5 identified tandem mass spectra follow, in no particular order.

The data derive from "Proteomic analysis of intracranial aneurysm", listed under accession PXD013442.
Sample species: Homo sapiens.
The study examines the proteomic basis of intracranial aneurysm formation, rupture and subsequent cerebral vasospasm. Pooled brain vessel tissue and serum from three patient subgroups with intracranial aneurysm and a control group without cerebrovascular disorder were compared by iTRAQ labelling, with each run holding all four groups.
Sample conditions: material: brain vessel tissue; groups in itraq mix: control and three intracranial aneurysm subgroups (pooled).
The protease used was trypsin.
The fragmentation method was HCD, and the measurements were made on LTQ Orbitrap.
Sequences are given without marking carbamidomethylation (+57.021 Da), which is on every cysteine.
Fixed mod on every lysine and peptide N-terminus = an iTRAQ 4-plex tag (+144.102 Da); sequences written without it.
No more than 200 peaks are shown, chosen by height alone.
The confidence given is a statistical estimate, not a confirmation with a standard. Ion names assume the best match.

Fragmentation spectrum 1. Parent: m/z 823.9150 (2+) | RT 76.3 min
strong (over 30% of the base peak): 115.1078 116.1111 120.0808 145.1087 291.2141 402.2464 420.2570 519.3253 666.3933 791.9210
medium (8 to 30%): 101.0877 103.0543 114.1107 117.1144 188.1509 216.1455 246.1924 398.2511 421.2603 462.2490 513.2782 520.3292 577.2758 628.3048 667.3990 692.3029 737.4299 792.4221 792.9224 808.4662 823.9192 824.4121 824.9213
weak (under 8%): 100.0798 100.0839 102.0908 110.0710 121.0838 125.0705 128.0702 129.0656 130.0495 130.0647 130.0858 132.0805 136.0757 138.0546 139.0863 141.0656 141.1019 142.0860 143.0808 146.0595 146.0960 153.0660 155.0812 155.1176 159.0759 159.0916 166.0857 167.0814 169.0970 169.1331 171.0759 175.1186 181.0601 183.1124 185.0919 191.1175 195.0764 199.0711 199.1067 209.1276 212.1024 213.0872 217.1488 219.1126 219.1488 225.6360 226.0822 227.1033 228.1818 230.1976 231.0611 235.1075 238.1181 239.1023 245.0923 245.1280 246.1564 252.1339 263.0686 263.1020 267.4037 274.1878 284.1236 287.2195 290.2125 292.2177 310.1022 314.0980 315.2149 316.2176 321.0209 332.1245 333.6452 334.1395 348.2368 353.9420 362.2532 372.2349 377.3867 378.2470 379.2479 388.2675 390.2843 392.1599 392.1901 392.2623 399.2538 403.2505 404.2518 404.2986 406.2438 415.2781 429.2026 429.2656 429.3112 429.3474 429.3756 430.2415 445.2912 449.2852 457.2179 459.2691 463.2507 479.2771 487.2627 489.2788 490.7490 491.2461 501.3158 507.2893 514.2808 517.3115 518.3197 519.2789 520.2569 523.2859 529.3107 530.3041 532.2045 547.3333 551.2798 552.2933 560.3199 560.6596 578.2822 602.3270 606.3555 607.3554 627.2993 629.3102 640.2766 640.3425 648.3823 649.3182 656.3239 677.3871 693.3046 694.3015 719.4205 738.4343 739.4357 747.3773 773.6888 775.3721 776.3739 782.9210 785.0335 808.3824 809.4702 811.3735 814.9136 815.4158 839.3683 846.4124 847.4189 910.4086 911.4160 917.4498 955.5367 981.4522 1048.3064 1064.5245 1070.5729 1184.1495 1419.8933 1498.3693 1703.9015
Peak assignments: y1 291.2141 | y2 420.2570 | y3 519.3253 | y4 666.3933 | y5 737.4299 | y6 808.4662 | y7 955.5367 | b1 216.1455 | b2 315.2149 | b3 462.2490 | b4 577.2758 | b5 692.3029 | b6 839.3683 | b7 910.4086 | b8 981.4522 | y1-17 274.1878 | y2-18 402.2464 | y3-18 501.3158 | y4-18 648.3823 | y5-18 719.4205 | b3-64 398.2511 | b4-64 513.2782 | b5-64 628.3048 | b6-64 775.3721 | b7-64 846.4124 | b8-64 917.4498 | a1 188.1509 | a2 287.2195 | a6 811.3735 | precursor-64^2 791.9210 | precursor-18^2 814.9136 | precursor^2 823.9192 | AA internal 143.0808 | FA-28 internal 191.1175 | FA internal 219.1126 | DD internal 231.0611 | DF-28 internal 235.1075 | M(+15.99)D internal 263.0686 | DF internal 263.1020 | DFA internal 334.1395 | immonium F 120.0808 | cleaved tag 145.1087 | reporter ion 114.1107 | reporter ion 115.1078 | reporter ion 116.1111 | reporter ion 117.1144 | immonium F M+1 121.0838 | b1 M+1 217.1488 | y1 M+1 292.2177 | b2 M+1 316.2176 | b3-64 M+1 399.2538 | y2-18 M+1 403.2505 | y2-18 M+2 404.2518 | y2 M+1 421.2603 | b3 M+1 463.2507 | b4-64 M+1 514.2808 | y3 M+1 520.3292 | b4 M+1 578.2822 | b5-64 M+1 629.3102 | y4 M+1 667.3990 | b5 M+1 693.3046 | b5 M+2 694.3015 | y5 M+1 738.4343 | y5 M+2 739.4357 | b6-64 M+1 776.3739 | precursor-64^2 M+1 792.4221 | precursor-64^2 M+2 792.9224 | y6 M+1 809.4702 | precursor-18^2 M+1 815.4158 | b7-64 M+1 847.4189 | b7 M+1 911.4160
Candidate sequences:
#1 AVM(+15.99)DDFAAFVEK, 99%
Chemical formula: C69[13C]6H115N15[15N]2O22S; Theoretical neutral mass: 1645.8265 Da; Bonds covered: 11 of 11

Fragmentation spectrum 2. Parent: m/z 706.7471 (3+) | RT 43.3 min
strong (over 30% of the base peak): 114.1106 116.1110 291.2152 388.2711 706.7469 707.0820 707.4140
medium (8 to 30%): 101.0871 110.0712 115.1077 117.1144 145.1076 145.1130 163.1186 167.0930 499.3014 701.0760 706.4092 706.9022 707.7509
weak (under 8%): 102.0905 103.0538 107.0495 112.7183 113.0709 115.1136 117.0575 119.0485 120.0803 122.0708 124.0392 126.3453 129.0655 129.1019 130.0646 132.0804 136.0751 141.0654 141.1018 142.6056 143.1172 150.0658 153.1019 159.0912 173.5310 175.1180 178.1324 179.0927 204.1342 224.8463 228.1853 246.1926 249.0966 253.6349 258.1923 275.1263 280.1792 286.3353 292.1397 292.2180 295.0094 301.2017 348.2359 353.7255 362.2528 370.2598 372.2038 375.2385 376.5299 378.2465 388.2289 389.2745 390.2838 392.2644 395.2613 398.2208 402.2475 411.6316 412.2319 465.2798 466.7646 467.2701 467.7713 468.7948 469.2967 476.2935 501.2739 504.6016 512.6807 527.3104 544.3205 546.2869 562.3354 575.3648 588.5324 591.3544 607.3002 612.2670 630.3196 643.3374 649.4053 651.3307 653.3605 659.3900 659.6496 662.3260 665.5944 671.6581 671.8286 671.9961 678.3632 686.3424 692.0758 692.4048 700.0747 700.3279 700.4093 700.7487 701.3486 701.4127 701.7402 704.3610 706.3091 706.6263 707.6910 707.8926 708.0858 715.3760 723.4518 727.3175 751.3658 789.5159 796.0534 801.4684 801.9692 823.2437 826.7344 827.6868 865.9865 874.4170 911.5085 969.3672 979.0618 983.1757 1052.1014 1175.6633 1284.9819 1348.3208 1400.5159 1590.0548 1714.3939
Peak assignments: y1 291.2152 | y2 388.2711 | y4 789.5159 | y4^2 395.2613 | y5^2 468.7948 | y10^3 562.3354 | b4^2 353.7255 | b5^2 402.2475 | b6^2 467.7713 | b10^2 801.4684 | b11^2 865.9865 | y2-18 370.2598 | y3-18 499.3014 | precursor-18^3 700.7487 | precursor-17^3 701.0760 | precursor^3 706.7469 | immonium F 120.0803 | reporter ion 114.1106 | reporter ion 115.1077 | reporter ion 115.1136 | reporter ion 116.1110 | reporter ion 117.1144 | y1 M+1 292.2180 | y2 M+1 389.2745 | y5^2 M+1 469.2967 | precursor-17^3 M+1 701.4127 | precursor^3 M+1 707.0820 | precursor^3 M+2 707.4140 | precursor^3 M+3 707.7509 | b10^2 M+1 801.9692
Candidate sequences:
#1 STTKPMFTFKEPK, 98%
Chemical formula: C87[13C]12H160N20[15N]4O24S; Theoretical neutral mass: 2117.2042 Da; Bonds covered: 9 of 12

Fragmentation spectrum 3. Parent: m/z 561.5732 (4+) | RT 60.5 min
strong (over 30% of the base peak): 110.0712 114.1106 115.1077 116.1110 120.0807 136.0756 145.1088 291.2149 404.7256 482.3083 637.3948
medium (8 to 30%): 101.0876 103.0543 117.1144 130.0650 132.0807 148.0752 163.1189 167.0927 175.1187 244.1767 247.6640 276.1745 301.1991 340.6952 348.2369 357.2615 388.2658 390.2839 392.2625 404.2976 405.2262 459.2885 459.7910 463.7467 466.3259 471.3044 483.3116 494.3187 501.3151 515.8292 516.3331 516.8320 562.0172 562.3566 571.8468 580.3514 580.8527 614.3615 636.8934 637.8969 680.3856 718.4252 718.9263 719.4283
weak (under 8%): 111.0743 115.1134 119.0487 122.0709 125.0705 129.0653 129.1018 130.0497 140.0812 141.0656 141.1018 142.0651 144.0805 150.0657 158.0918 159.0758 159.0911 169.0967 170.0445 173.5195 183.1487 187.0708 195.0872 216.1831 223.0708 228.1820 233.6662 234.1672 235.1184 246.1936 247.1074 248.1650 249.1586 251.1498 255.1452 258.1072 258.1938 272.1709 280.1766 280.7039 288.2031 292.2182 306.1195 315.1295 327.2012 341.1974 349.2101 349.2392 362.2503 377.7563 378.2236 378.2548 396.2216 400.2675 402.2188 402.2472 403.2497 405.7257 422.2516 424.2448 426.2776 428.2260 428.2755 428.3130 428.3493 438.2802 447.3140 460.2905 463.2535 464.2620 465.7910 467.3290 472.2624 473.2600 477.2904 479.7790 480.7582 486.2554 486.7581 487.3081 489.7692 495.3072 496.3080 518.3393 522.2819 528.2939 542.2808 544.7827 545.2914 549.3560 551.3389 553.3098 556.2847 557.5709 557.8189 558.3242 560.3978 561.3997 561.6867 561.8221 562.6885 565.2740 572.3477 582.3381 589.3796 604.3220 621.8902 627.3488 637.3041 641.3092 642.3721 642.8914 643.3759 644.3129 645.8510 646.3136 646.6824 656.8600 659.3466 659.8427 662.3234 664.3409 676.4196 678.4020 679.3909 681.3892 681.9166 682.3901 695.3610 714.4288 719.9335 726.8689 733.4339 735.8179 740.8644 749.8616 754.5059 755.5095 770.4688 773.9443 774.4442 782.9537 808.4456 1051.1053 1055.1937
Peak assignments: y1 175.1187 | y2 272.1709 | y4 482.3083 | y5 754.5059 | y5^2 377.7563 | y6^2 459.2885 | y7^2 515.8292 | y8^2 580.3514 | y9^2 636.8934 | y10^2 718.4252 | b1 244.1767 | b2 357.2615 | b3 494.3187 | b3^2 247.6640 | b4 551.3389 | b4^2 276.1745 | b5 680.3856 | b5^2 340.6952 | b6 808.4456 | b6^2 404.7256 | b7^2 486.2554 | y1-17 158.0918 | y2-17 255.1452 | y11-17^2 773.9443 | a1 216.1831 | a3 466.3259 | GEQ internal 315.1295 | immonium H 110.0712 | immonium Y 136.0756 | cleaved tag 145.1088 | reporter ion 114.1106 | reporter ion 115.1077 | reporter ion 115.1134 | reporter ion 116.1110 | reporter ion 117.1144 | immonium H M+1 111.0743 | b3^2 M+1 248.1650 | b5^2 M+1 341.1974 | b6^2 M+1 405.2262 | b6^2 M+2 405.7257 | y6^2 M+1 459.7910 | y6^2 M+2 460.2905 | a3 M+1 467.3290 | y4 M+1 483.3116 | b7^2 M+1 486.7581 | y7^2 M+1 516.3331 | y7^2 M+2 516.8320 | y8^2 M+1 580.8527 | y9^2 M+1 637.3948 | y9^2 M+2 637.8969 | b5 M+1 681.3892 | b5 M+2 682.3901 | y5 M+1 755.5095 | y11-17^2 M+1 774.4442
Candidate sequences:
#1 VLHGEQYLELYKPLPR, 99%
Chemical formula: C100[13C]6H167N25[15N]2O26; Theoretical neutral mass: 2242.2718 Da; Bonds covered: 14 of 15

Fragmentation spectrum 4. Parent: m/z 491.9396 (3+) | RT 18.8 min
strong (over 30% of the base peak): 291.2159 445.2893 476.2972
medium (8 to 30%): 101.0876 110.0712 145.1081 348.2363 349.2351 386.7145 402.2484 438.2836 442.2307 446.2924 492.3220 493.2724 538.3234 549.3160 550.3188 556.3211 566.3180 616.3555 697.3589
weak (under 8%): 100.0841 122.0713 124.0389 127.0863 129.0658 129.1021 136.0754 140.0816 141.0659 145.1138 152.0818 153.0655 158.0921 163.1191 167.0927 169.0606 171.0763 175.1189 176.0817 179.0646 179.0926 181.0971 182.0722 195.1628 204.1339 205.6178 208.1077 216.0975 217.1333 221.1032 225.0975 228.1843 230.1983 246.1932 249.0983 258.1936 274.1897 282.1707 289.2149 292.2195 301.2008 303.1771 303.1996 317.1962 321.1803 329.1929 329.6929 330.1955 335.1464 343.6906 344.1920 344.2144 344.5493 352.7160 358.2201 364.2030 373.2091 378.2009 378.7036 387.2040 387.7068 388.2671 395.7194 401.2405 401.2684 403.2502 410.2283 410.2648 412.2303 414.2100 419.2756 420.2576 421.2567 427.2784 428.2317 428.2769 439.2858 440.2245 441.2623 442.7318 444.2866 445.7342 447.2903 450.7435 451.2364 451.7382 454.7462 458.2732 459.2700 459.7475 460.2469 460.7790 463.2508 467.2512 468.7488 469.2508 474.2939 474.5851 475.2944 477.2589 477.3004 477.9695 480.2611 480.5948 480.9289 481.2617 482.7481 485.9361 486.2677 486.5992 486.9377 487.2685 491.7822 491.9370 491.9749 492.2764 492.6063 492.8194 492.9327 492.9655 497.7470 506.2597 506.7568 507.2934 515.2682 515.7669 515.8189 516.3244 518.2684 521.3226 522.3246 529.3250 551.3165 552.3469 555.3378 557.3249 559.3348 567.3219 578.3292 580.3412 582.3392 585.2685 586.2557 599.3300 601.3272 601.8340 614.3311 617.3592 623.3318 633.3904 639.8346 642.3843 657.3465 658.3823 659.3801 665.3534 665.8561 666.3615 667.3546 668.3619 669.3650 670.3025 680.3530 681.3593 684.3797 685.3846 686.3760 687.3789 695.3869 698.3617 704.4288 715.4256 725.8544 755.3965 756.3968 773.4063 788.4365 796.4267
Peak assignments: y1 291.2159 | y2 348.2363 | y3 445.2893 | y6 788.4365 | y7^2 463.2508 | b1 258.1936 | b2 421.2567 | b3 549.3160 | b4 686.3760 | b4^2 343.6906 | b5 773.4063 | b5^2 387.2040 | b6^2 451.2364 | b7^2 515.2682 | y1-17 274.1897 | y3-18 427.2784 | y4-18 555.3378 | y4-17 556.3211 | y5-17 684.3797 | b5-18 755.3965 | b5-18^2 378.2009 | b6-18^2 442.2307 | b7-18^2 506.2597 | a1 230.1983 | a3 521.3226 | a4 658.3823 | precursor-18^3 485.9361 | precursor-17^3 486.2677 | precursor^3 491.9370 | SQ internal 216.0975 | HS internal 225.0975 | immonium H 110.0712 | immonium Y 136.0754 | cleaved tag 145.1081 | y1 M+1 292.2195 | b4^2 M+1 344.1920 | b5-18^2 M+1 378.7036 | b5^2 M+1 387.7068 | b6-18^2 M+1 442.7318 | y3 M+1 446.2924 | b6^2 M+1 451.7382 | precursor-17^3 M+1 486.5992 | precursor-17^3 M+2 486.9377 | precursor-17^3 M+3 487.2685 | precursor^3 M+1 492.2764 | b7-18^2 M+1 506.7568 | b7^2 M+1 515.7669 | a3 M+1 522.3246 | b3 M+1 550.3188 | y4-17 M+1 557.3249 | a4 M+1 659.3801 | y5-17 M+1 685.3846 | b4 M+1 687.3789 | b5-18 M+1 756.3968
Candidate sequences:
#1 LYQHSQQPGK, 99%
Chemical formula: C60[13C]6H104N18[15N]2O18; Theoretical neutral mass: 1472.7979 Da; Bonds covered: 9 of 9

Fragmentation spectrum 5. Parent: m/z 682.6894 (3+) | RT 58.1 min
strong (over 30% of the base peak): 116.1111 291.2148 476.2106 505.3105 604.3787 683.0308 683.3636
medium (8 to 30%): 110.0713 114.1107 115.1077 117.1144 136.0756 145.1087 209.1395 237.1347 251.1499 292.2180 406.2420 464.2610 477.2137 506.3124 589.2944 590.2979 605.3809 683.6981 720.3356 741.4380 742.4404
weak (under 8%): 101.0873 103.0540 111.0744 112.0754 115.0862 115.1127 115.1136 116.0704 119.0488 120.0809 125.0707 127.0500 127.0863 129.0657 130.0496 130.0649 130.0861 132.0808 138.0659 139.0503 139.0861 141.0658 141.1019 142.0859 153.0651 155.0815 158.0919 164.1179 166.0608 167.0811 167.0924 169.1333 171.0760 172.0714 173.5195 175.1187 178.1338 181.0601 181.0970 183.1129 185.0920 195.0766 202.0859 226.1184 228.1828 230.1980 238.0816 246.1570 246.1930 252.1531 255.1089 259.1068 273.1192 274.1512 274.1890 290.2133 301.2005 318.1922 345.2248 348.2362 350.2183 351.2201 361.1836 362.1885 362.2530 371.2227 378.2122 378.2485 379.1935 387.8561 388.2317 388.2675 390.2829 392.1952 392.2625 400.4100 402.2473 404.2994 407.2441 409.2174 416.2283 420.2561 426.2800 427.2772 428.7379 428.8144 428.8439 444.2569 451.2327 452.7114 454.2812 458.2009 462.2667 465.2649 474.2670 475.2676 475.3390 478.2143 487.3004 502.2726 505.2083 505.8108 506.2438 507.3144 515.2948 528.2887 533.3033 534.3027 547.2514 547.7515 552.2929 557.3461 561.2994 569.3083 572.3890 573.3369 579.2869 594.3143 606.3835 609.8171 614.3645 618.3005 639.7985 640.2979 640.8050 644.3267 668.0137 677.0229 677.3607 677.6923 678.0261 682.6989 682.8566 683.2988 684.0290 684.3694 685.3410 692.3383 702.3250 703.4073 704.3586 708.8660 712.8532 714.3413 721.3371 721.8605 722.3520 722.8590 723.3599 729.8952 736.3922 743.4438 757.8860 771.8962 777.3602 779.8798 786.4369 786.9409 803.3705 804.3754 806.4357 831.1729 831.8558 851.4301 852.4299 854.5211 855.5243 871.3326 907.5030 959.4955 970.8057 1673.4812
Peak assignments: y1 291.2148 | y2 406.2420 | y3 505.3105 | y4 604.3787 | y5 741.4380 | y5^2 371.2227 | y6 854.5211 | b1 274.1512 | b2 361.1836 | b3 476.2106 | b4 589.2944 | b5 720.3356 | b12^2 721.8605 | y1-17 274.1890 | y2-18 388.2317 | y3-18 487.3004 | b3-18 458.2009 | b5-18 702.3250 | b6-18 803.3705 | b12-18^2 712.8532 | a1 246.1570 | a4 561.2994 | a5 692.3383 | precursor-17^3 677.0229 | precursor^3 682.6989 | NG internal 172.0714 | HV-28 internal 209.1395 | HV internal 237.1347 | IH internal 251.1499 | TNG-18 internal 255.1089 | TNG internal 273.1192 | VIH internal 350.2183 | HVVD internal 451.2327 | immonium H 110.0713 | cleaved tag 145.1087 | reporter ion 114.1107 | reporter ion 115.1077 | reporter ion 115.1127 | reporter ion 115.1136 | reporter ion 116.1111 | reporter ion 117.1144 | immonium H M+1 111.0744 | IH internal M+1 252.1531 | y1 M+1 292.2180 | VIH internal M+1 351.2201 | b2 M+1 362.1885 | y2 M+1 407.2441 | b3 M+1 477.2137 | b3 M+2 478.2143 | y3 M+1 506.3124 | y3 M+2 507.3144 | b4 M+1 590.2979 | y4 M+1 605.3809 | y4 M+2 606.3835 | b5 M+1 721.3371 | y5 M+1 742.4404 | y5 M+2 743.4438 | b6-18 M+1 804.3754 | y6 M+1 855.5243
Candidate sequences:
#1 ESDIMTTNGVIHVVDK, 90%
Chemical formula: C82[13C]6H148N22[15N]2O29S; Theoretical neutral mass: 2045.0707 Da; Bonds covered: 11 of 15